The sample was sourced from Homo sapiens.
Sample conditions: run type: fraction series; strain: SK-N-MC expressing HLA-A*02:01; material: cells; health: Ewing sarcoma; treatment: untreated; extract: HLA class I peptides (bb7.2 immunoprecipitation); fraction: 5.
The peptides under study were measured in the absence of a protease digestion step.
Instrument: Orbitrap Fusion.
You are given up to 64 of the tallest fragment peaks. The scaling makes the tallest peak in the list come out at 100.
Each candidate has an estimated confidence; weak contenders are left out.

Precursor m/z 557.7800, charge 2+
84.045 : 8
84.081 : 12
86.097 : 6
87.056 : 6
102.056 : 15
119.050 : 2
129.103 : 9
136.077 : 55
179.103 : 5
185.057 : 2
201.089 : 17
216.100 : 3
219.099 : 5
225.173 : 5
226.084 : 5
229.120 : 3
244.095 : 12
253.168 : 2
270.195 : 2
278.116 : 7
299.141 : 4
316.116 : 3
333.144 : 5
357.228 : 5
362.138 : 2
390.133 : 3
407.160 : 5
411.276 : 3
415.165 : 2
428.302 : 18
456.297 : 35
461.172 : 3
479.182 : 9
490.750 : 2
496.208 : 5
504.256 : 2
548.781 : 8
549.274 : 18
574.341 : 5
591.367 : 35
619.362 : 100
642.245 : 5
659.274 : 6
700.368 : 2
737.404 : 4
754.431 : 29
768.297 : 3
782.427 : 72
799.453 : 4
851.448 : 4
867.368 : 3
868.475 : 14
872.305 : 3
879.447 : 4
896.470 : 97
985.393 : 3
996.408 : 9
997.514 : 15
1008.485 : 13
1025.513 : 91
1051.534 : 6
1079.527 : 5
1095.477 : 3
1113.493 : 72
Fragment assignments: y2 at 219.099, y3 at 333.144, y4 at 496.208, y5 at 659.274, b2 at 270.195, b3 at 357.228, b4 at 456.297, b5 at 619.362, b6 at 782.427, b7 at 896.470, b8 at 1025.513, y2-18 at 201.089, y3-17 at 316.116, y4-17 at 479.182, y5-17 at 642.245, b2-17 at 253.168, b7-17 at 879.447, b8-17 at 1008.485, b8-18(2+) at 504.256, a4 at 428.302, a5 at 591.367, a6 at 754.431, a7 at 868.475, a8 at 997.514, p-18(2+) at 548.781, p-17(2+) at 549.274, internal-NE-28 at 216.100, internal-NE-18 at 226.084, internal-NE at 244.095, internal-YN at 278.116, internal-YNE at 407.160, immonium E-18 at 84.045, immonium L/I at 86.097, immonium N at 87.056, immonium E at 102.056, immonium Y at 136.077
Potential peptides: {"RISVYYNEA": "99%"}
Monoisotopic mass: 1113.5455 Da
Neutral mass: 1113.545 Da
Order not shown by the fragments: R1-I2